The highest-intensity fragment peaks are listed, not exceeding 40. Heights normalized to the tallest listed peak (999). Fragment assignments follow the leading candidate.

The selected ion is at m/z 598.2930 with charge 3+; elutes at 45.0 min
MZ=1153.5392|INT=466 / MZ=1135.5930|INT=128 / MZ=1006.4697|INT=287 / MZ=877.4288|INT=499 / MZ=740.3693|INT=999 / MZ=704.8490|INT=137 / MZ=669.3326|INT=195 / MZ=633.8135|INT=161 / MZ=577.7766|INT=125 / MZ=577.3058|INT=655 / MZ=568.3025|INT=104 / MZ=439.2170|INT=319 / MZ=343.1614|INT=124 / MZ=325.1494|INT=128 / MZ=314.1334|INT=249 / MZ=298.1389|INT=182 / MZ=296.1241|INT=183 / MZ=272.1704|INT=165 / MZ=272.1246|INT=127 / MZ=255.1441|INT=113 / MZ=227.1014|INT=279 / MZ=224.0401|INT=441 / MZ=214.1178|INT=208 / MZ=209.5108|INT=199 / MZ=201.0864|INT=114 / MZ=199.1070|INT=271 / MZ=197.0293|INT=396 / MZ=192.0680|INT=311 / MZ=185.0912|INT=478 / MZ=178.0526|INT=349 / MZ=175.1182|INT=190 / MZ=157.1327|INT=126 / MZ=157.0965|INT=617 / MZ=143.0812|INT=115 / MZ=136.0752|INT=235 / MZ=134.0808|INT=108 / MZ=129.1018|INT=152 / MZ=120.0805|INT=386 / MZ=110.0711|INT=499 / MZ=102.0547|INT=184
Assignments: y1 +R (175.1182) | y2 +P (272.1704) | y5 +GFT (577.3058) | y6 +Y (740.3693) | y7 +H (877.4288) | y7(2+) (439.2170) | y8 +E (1006.4697) | y9 +F (1153.5392) | y10(2+) +I (633.8135) | y11(2+) +A (669.3326) | y12(2+) +A (704.8490) | b2 +SP (185.0912) | b3 +E (314.1334) | y2-NH3 (255.1441) | b3-H2O (296.1241) | a2 (157.0965) | internal AA (143.0812) | internal TP (199.1070) | internal EA (201.0864) | internal AAA (214.1178) | internal PE (227.1014) | internal EAA (272.1246) | internal PEA (298.1389) | internal EAAA (343.1614) | imm. E (102.0547) | imm. H (110.0711) | imm. F (120.0805) | imm. Y (136.0752)
Peptide call: SPEAAAIFEHYGFTPR [99%]
Mods: none | Elemental formula: C83H117N21O24 | Error: -0.5 ppm | Cleavages seen: 12 of 15 | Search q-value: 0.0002 | Observed mass: 1791.857 Da

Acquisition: Proteolysis: trypsin. Data acquired on Q Exactive HF.